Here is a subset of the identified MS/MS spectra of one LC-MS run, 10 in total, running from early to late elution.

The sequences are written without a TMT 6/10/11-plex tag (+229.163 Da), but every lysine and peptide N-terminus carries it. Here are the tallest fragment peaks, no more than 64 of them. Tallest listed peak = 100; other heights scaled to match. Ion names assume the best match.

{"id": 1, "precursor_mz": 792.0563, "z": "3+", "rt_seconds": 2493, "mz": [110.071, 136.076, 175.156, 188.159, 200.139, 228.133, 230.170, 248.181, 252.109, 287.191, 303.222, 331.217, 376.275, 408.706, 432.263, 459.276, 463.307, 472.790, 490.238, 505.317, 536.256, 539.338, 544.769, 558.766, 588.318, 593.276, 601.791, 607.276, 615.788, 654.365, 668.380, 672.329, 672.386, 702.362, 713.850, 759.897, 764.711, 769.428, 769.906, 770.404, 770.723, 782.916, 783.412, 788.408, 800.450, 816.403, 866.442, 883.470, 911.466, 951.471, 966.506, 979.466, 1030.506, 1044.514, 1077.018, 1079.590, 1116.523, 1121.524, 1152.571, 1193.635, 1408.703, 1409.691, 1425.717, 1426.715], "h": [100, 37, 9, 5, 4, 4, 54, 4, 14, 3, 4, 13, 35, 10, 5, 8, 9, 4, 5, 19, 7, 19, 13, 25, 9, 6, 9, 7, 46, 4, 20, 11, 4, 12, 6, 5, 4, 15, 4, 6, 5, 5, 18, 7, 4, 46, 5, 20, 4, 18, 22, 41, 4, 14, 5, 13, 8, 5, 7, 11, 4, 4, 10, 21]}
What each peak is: {"376.275": "y1", "505.317": "y2", "668.380": "y3", "769.428": "y4", "883.470": "y5", "1030.506": "y6", "331.217": "b1", "459.276": "b2", "588.318": "b3", "702.362": "b4", "816.403": "b5", "979.466": "b6", "1116.523": "b7", "558.766": "b7++", "615.788": "b8++", "672.329": "b9++", "866.442": "y5-NH3", "966.506": "y6-CH4SO", "1079.590": "y7-CH4SO", "1193.635": "y8-CH4SO", "607.276": "b8-NH3++", "303.222": "a1", "788.408": "a5", "951.471": "a6", "200.139": "int NL-CO", "228.133": "int NL", "252.109": "int HN", "110.071": "imm. H", "136.076": "imm. Y", "230.170": "whole tag"}
Proposed peptide: TQENNYHNLM[+15.9949]NTYEK via the M+1 peak - firm
Bonds covered: 14 of 14
Neutral mass: 2373.147 Da (M+1 peak)

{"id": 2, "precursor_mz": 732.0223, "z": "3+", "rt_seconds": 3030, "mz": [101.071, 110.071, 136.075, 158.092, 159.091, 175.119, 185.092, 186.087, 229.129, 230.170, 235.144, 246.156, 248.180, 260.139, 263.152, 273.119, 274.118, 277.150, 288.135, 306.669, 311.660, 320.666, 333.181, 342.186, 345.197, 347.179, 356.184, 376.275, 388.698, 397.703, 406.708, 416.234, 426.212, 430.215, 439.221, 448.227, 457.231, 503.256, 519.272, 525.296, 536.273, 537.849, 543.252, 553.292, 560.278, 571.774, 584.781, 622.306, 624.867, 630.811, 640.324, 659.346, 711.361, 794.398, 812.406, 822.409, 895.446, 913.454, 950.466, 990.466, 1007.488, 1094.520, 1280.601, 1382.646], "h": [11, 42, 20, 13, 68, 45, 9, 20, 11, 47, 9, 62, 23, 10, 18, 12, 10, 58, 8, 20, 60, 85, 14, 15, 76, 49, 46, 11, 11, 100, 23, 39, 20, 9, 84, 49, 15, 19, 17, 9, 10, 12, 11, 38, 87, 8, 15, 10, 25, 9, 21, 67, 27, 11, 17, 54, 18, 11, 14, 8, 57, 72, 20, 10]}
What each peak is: {"175.119": "y1", "246.156": "y2", "503.256": "y5", "560.278": "y6", "659.346": "y7", "822.409": "y8", "950.466": "y9", "1007.488": "y10", "1094.520": "y11", "1280.601": "y12", "345.197": "b1", "416.234": "b2", "553.292": "b3", "277.150": "b3++", "640.324": "b4", "320.666": "b4++", "711.361": "b5", "356.184": "b5++", "812.406": "b6", "406.708": "b6++", "913.454": "b7", "457.231": "b7++", "158.092": "y1-NH3", "229.129": "y2-NH3", "543.252": "y6-NH3", "990.466": "y10-NH3", "311.660": "b4-H2O++", "347.179": "b5-H2O++", "794.398": "b6-H2O", "397.703": "b6-H2O++", "895.446": "b7-H2O", "448.227": "b7-H2O++", "584.781": "b9-H2O++", "525.296": "a3", "186.087": "int GQ", "260.139": "int TW-CO", "273.119": "int SGQ", "274.118": "int WS", "288.135": "int TW", "101.071": "imm. Q", "110.071": "imm. H", "136.075": "imm. Y", "159.091": "imm. W", "230.170": "whole tag"}
Proposed peptide: N[+0.9840]AHSATTWSGQYVGGAEAR via the M+1 peak - good
Bonds covered: 16 of 18
Neutral mass: 2193.045 Da (M+1 peak)

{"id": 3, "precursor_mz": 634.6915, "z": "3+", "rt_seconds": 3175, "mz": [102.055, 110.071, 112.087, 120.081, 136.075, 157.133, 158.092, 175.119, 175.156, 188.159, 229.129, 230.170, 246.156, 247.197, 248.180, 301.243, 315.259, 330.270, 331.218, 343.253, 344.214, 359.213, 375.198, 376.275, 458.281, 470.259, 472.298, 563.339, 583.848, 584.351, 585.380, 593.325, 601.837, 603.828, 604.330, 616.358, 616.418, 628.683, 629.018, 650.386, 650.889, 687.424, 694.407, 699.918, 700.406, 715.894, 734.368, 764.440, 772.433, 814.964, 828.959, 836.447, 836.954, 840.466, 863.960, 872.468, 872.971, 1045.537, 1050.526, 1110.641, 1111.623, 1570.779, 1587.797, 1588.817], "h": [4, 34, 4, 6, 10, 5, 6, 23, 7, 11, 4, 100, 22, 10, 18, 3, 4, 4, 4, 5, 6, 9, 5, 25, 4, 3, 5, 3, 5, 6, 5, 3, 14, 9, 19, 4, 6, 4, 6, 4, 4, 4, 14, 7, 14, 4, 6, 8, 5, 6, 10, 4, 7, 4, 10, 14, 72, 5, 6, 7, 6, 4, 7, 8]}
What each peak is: {"175.119": "y1", "246.156": "y2", "375.198": "y3", "601.837": "y8++", "715.894": "y10++", "772.433": "y11++", "359.213": "b1", "472.298": "b2", "585.380": "b3", "700.406": "b4", "650.386": "b7++", "699.918": "b8++", "764.440": "b9++", "828.959": "b10++", "158.092": "y1-NH3", "229.129": "y2-NH3", "593.325": "y8-NH3++", "331.218": "a1", "629.018": "precursor-NH3+++", "470.259": "int LIN[+0.9840]Q", "102.055": "imm. E", "112.087": "imm. R-NH3", "230.170": "whole tag", "650.889": "b7++ iso1"}
Proposed peptide: ELIN[+0.9840]QNKVEEAR - good
Bonds covered: 9 of 11
Neutral mass: 1901.053 Da

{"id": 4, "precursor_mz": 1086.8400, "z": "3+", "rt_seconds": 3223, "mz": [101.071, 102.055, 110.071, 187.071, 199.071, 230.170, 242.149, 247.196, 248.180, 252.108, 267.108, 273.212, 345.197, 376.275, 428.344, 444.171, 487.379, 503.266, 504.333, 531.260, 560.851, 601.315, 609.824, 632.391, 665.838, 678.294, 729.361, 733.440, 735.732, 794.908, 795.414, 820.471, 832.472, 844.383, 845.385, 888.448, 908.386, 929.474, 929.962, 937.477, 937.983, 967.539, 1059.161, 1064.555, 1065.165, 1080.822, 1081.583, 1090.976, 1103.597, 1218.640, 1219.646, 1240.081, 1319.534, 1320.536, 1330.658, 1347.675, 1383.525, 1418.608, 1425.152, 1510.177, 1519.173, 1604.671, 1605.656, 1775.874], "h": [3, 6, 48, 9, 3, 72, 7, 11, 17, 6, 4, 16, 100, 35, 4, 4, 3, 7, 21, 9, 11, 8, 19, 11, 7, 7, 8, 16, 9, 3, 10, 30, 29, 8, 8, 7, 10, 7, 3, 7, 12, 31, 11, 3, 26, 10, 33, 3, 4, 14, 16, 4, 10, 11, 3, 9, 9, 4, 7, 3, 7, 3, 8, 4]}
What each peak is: {"376.275": "y1", "504.333": "y2", "632.391": "y3", "733.440": "y4", "820.471": "y5", "967.539": "y6", "1081.583": "y7", "1218.640": "y8", "609.824": "y8++", "1347.675": "y9", "937.477": "y14++", "345.197": "b1", "531.260": "b3", "678.294": "b4", "908.386": "b6", "1064.555": "y7-NH3", "601.315": "y8-NH3++", "1330.658": "y9-NH3", "665.838": "y9-NH3++", "844.383": "b6-CH4SO", "1319.534": "b11-CH4SO", "1418.608": "b12-CH4SO", "1604.671": "b14-CH4SO", "503.266": "a3", "187.071": "int GE", "242.149": "int LQ", "252.108": "int HN", "267.108": "int EH", "101.071": "imm. Q", "102.055": "imm. E", "110.071": "imm. H", "230.170": "whole tag", "845.385": "b6-CH4SO iso1", "937.983": "y14++ iso1", "1219.646": "y8 iso1", "1320.536": "b11-CH4SO iso1"}
Proposed peptide: N[+0.9840]GEM[+15.9949]TEGSESDVGELQEHNFSTQQK via the M+2 peak - good
Bonds covered: 14 of 24
Neutral mass: 3257.498 Da (M+2 peak)

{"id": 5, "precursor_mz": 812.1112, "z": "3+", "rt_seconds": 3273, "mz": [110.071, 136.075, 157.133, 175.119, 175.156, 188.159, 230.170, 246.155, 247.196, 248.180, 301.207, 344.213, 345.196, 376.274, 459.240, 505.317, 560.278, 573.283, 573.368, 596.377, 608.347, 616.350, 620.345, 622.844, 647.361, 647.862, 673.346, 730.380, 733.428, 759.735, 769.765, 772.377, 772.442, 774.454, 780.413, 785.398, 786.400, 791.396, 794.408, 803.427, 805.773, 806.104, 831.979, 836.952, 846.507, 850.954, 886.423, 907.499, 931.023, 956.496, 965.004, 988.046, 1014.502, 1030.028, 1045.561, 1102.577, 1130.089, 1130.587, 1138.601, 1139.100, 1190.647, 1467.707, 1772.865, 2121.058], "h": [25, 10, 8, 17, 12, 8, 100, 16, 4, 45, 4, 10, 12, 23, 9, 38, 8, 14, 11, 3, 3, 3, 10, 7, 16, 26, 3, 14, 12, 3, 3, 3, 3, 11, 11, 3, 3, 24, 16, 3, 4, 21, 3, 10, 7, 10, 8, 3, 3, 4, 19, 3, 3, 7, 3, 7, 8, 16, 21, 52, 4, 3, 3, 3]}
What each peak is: {"376.274": "y1", "505.317": "y2", "620.345": "y3", "733.428": "y4", "846.507": "y5", "1190.647": "y8", "774.454": "y9++", "931.023": "y12++", "988.046": "y13++", "345.196": "b1", "459.240": "b2", "573.283": "b3", "772.377": "b5", "886.423": "b6", "730.380": "b9++", "794.408": "b10++", "850.954": "b11++", "907.499": "b12++", "965.004": "b13++", "785.398": "b10-H2O++", "956.496": "b13-NH3++", "805.773": "precursor-H2O+++", "806.104": "precursor-NH3+++", "230.170": "whole tag"}
Proposed peptide: N[+0.9840]NNQANKSEQILDEK via the M+1 peak - good
Bonds covered: 12 of 14
Neutral mass: 2433.312 Da (M+1 peak)

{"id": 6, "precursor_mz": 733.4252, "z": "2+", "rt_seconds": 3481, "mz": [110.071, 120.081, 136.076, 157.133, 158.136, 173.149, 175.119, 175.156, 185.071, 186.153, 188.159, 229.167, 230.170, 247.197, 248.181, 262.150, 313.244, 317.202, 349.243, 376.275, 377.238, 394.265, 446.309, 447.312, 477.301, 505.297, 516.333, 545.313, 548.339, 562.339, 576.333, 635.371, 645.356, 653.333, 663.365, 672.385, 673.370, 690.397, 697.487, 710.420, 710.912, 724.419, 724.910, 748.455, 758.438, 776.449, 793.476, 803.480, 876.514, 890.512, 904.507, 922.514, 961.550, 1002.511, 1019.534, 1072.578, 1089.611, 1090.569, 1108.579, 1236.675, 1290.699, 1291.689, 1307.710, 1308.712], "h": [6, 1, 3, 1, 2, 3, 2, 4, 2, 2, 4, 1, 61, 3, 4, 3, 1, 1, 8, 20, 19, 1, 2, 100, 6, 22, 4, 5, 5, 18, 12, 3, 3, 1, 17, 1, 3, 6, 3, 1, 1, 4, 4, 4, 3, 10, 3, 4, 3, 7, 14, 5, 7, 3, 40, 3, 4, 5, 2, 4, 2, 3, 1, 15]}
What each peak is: {"376.275": "y1", "447.312": "y2", "562.339": "y3", "690.397": "y4", "803.480": "y5", "890.512": "y6", "961.550": "y7", "1089.611": "y8", "545.313": "y8++", "377.238": "b1", "505.297": "b2", "576.333": "b3", "663.365": "b4", "776.449": "b5", "904.507": "b6", "1019.534": "b7", "1090.569": "b8", "672.385": "y4-H2O", "673.370": "y4-NH3", "645.356": "b4-H2O", "758.438": "b5-H2O", "1002.511": "b7-NH3", "349.243": "a1", "477.301": "a2", "548.339": "a3", "635.371": "a4", "748.455": "a5", "876.514": "a6", "724.419": "precursor-H2O++", "724.910": "precursor-NH3++", "120.081": "imm. F", "230.170": "whole tag"}
Proposed peptide: FQASLQN[+0.9840]AK - firm
Bonds covered: 8 of 8
Neutral mass: 1464.836 Da

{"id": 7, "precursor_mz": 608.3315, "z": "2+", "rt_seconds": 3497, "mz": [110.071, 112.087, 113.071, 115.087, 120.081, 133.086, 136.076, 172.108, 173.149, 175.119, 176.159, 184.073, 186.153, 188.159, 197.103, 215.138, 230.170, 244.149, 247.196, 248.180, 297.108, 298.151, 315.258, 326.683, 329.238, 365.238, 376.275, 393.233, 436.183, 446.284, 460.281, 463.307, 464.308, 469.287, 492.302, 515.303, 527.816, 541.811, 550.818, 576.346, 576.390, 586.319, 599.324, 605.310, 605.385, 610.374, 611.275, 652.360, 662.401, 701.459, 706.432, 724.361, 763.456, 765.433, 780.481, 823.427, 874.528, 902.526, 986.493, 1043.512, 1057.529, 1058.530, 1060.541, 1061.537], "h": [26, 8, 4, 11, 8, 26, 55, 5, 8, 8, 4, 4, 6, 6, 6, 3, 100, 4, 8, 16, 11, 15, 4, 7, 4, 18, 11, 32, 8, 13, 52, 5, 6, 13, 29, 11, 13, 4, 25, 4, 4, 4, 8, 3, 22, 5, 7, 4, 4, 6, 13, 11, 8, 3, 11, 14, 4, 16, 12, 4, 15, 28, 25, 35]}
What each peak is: {"297.108": "y2", "611.275": "y5", "724.361": "y6", "823.427": "y7", "393.233": "b1", "492.302": "b2", "605.385": "b3", "706.432": "b4", "763.456": "b5", "460.281": "b6++", "541.811": "b7++", "436.183": "y3-NH3", "902.526": "b6-NH3", "365.238": "a1", "464.308": "a2", "599.324": "precursor-H2O++", "112.087": "imm. R-NH3", "136.076": "imm. Y", "230.170": "whole tag"}
Proposed peptide: YVLTGRYD - firm
Bonds covered: 7 of 7
Neutral mass: 1214.648 Da
Peptide ends: one end was not made by the enzyme

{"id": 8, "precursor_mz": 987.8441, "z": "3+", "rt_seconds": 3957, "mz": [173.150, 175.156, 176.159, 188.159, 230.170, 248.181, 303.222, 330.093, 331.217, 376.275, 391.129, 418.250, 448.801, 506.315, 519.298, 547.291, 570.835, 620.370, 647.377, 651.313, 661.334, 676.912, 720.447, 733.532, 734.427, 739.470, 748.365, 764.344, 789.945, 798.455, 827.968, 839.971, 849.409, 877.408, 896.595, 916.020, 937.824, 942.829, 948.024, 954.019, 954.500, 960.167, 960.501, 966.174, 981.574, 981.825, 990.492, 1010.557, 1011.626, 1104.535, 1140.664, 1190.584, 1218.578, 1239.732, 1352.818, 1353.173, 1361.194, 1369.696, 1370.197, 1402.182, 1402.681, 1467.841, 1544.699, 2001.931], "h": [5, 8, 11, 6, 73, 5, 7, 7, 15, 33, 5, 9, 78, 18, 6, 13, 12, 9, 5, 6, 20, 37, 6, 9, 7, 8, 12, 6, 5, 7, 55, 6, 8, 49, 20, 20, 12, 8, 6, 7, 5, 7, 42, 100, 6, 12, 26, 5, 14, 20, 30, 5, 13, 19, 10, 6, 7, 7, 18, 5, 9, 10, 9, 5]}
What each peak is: {"376.275": "y1", "733.532": "y2", "896.595": "y3", "448.801": "y3++", "1011.626": "y4", "506.315": "y4++", "1140.664": "y5", "570.835": "y5++", "1239.732": "y6", "620.370": "y6++", "1352.818": "y7", "676.912": "y7++", "1467.841": "y8", "734.427": "y8++", "798.455": "y9++", "331.217": "b1", "418.250": "b2", "547.291": "b3", "661.334": "b4", "748.365": "b5", "877.408": "b6", "990.492": "b7", "1104.535": "b8", "1218.578": "b9", "789.945": "y9-NH3++", "1544.699": "b12-CH4SO", "303.222": "a1", "519.298": "a3", "849.409": "a6", "1190.584": "a9", "966.174": "precursor-CH4SO+++", "981.825": "precursor-NH3+++", "391.129": "int M[+15.9949]QD", "230.170": "whole tag"}
Proposed peptide: TSQ[+0.9840]NSELNNM[+15.9949]QDLVEDYKK via the M+1 peak - good
Bonds covered: 18 of 18
Neutral mass: 2960.510 Da (M+1 peak)

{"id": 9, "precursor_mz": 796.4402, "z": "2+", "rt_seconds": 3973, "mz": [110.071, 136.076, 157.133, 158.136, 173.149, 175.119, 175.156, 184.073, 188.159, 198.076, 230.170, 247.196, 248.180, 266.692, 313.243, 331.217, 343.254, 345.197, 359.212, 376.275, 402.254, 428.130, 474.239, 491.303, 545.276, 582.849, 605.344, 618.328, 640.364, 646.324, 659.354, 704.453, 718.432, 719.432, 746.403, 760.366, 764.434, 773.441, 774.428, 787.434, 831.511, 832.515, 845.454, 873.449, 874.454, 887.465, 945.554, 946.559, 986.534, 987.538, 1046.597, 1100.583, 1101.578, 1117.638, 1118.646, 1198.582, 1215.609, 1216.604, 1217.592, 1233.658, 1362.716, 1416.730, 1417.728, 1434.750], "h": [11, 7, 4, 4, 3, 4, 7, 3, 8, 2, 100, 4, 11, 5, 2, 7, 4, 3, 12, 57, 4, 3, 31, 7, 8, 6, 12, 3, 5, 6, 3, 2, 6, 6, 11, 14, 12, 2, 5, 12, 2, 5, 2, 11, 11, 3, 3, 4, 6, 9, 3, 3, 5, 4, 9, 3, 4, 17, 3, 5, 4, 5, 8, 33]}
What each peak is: {"376.275": "y1", "491.303": "y2", "605.344": "y3", "718.432": "y4", "831.511": "y5", "945.554": "y6", "1046.597": "y7", "1117.638": "y8", "359.212": "b1", "474.239": "b2", "545.276": "b3", "646.324": "b4", "760.366": "b5", "873.449": "b6", "986.534": "b7", "1100.583": "b8", "1215.609": "b9", "1198.582": "b9-NH3", "331.217": "a1", "618.328": "a4", "845.454": "a6", "230.170": "whole tag", "719.432": "y4 iso1", "832.515": "y5 iso1", "874.454": "b6 iso1", "946.559": "y6 iso1", "987.538": "b7 iso1", "1101.578": "b8 iso1", "1118.646": "y8 iso1", "1216.604": "b9 iso1"}
Proposed peptide: EDATNLLNDK via the M+1 peak - firm
Bonds covered: 9 of 9
Neutral mass: 1590.866 Da (M+1 peak)

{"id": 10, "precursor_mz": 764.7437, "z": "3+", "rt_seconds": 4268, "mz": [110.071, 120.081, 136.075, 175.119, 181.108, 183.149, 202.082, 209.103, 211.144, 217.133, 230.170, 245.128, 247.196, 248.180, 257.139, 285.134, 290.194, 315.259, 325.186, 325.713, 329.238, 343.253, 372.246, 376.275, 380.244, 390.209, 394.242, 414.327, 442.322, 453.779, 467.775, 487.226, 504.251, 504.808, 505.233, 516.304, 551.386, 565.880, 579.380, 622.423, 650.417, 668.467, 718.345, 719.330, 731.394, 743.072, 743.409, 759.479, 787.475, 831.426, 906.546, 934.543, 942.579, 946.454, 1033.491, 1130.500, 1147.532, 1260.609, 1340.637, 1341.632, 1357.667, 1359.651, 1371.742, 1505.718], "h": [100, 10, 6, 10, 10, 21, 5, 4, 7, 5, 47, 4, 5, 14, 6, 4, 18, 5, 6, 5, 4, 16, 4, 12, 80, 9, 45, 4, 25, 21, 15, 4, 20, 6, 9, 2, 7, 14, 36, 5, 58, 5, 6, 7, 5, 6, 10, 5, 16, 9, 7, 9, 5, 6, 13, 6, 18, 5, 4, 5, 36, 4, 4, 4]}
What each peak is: {"175.119": "y1", "390.209": "y3", "504.251": "y4", "718.345": "y6", "831.426": "y7", "946.454": "y8", "1033.491": "y9", "1147.532": "y10", "1260.609": "y11", "1357.667": "y12", "343.253": "b1", "442.322": "b2", "579.380": "b3", "290.194": "b3++", "650.417": "b4", "325.713": "b4++", "787.475": "b5", "394.242": "b5++", "934.543": "b6", "467.775": "b6++", "516.304": "b7++", "487.226": "y4-NH3", "1130.500": "y10-NH3", "1340.637": "y12-NH3", "315.259": "a1", "414.327": "a2", "551.386": "a3", "622.423": "a4", "759.479": "a5", "906.546": "a6", "181.108": "int HA-CO", "183.149": "int PI-CO", "202.082": "int NS", "209.103": "int HA", "211.144": "int PI", "217.133": "int FP-CO", "245.128": "int FP", "257.139": "int HF-CO", "285.134": "int HF", "325.186": "int PIN", "110.071": "imm. H", "120.081": "imm. F", "230.170": "whole tag", "1341.632": "y12-NH3 iso1"}
Proposed peptide: LVHAHFPINSN[+0.9840]IVDNNTR via the M+1 peak - good
Bonds covered: 15 of 17
Neutral mass: 2291.209 Da (M+1 peak)

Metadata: Origin (species): Plasmodium falciparum. The study characterises the rhoptry protein ARO and its interacting protein AIP in Plasmodium falciparum and their role in red blood cell invasion. Proximity biotinylation (DiQ-BioID) was used: parasites expressing PfAIP-2xFKBP-GFP and a mCherry-FRB-BirA* ligase were split into rapalog-treated and untreated cultures, biotinylated proteins were enriched and compared by TMT labelling. The sample: material: schizont-infected erythrocytes; genotype: PfAIP-2xFKBP-GFP with mCherry-FRB-BirA* ligase; extract: streptavidin enrichment of biotinylated proteins; method: TMT labelling, nanoLC-MS/MS Q Exactive Plus, positive DDA; mixed samples: rapalog-treated and untreated. Protein digestion was performed with trypsin.